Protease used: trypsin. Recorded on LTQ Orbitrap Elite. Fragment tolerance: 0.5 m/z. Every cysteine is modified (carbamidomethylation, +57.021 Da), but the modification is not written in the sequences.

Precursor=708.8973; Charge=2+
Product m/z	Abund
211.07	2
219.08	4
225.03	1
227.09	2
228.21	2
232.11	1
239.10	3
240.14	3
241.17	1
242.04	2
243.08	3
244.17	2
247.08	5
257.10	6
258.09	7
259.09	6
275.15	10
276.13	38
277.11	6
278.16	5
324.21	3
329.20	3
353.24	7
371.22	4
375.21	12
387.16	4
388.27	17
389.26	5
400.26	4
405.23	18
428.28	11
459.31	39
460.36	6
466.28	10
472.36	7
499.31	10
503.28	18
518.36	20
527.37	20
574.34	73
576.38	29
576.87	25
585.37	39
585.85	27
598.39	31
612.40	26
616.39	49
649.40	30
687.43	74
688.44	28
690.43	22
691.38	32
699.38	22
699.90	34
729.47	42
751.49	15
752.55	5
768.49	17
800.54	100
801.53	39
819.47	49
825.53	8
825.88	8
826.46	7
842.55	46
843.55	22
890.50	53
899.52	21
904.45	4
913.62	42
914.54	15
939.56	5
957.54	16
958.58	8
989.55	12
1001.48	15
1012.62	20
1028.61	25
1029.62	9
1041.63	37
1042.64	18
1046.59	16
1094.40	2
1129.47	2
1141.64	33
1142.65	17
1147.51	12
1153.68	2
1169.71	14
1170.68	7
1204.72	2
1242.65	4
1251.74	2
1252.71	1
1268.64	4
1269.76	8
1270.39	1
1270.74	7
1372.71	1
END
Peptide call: FQVKLISNNPEK
ID confidence: possible, 55%
Competing matches: FQVKLINSNPEK - possible, 45%
These differ by one swap of neighbours.
Neutral mass: 1415.780 Da
Ions assigned under the best match: 276.13: y2 or b2, 375.21: b3, 503.28: b4, 598.39: b5-H2O, 616.39: b5, 699.90: parent-H2O^2, 729.47: b6, 914.54: y8, 1042.64: y9, 1141.64: y10, 1142.65: y10 M+1, 1242.65: a11, 1251.74: y11-H2O, 1269.76: y11